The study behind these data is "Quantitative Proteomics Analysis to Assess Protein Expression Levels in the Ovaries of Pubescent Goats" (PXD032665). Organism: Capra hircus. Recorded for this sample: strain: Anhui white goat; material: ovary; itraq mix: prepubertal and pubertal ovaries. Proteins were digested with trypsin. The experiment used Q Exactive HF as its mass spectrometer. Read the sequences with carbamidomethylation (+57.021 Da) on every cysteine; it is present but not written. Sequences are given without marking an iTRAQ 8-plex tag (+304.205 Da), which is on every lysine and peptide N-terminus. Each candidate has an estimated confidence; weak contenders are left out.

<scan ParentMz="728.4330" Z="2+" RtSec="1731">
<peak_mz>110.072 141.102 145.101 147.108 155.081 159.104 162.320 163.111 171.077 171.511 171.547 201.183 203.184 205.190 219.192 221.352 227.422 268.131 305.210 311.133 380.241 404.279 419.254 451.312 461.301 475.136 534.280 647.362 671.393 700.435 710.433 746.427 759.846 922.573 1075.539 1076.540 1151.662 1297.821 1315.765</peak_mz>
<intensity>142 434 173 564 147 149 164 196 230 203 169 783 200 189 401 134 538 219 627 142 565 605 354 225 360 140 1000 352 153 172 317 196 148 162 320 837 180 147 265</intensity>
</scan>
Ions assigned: {"b2": 534.280, "intact tag": 305.210, "b1": 419.254, "b3": 647.362, "y4": 710.433, "y1": 451.312, "b4": 746.427, "y6": 922.573}
Candidate sequences: {"NDLVSATK": "95%"}
Modified residues: only the fixed ones; Precursor mass error: -2.7 ppm; Explained intensity: 26%; Backbone bonds with an ion: 5 of 7; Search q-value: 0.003; Neutral mass: 1454.851 Da